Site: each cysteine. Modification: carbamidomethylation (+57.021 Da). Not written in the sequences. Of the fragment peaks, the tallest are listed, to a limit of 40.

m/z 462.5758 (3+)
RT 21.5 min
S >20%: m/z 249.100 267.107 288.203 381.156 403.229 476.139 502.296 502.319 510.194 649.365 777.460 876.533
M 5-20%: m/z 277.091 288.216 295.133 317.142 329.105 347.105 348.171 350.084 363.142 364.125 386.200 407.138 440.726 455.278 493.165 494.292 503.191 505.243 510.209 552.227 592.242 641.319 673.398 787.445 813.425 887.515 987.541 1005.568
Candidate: NEHEVKFVDLR [very high, 99%]
Mods: none; Formula: C61H96N18O19; Calculated monoisotopic mass: 1384.7099 Da; Explained intensity: 67%; Cleavages seen: 7 of 10; Protein: Glutamine synthetase (glnA, P0A9C7); Protein positions: 11-21; Organism: Escherichia coli; Precursor neutral mass: 1384.706 Da; Cleavage: one end was not made by the enzyme; Stretches of unproven order: N1-H3, L10-R11
Explained peaks:
288.203 → y2
649.365 → y5
502.296 → y4
403.229 → y3
777.460 → y6
381.156 → b3
249.100 → internal EH-H2O
876.533 → y7
510.194 → b4
267.107 → internal EH
493.165 → b4-NH3
1005.568 → y8
592.242 → b5-NH3
386.200 → y3-NH3
363.142 → b3-H2O
364.125 → b3-NH3

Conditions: Species in the dataset: Saccharomyces cerevisiae and Escherichia coli str. K-12 substr. W3110. Sample conditions: extract: newly synthesised protein eluate (amino acid-blocked streptavidin beads). Proteolysis: trypsin. Recorded on Bruker Daltonics timsTOF series.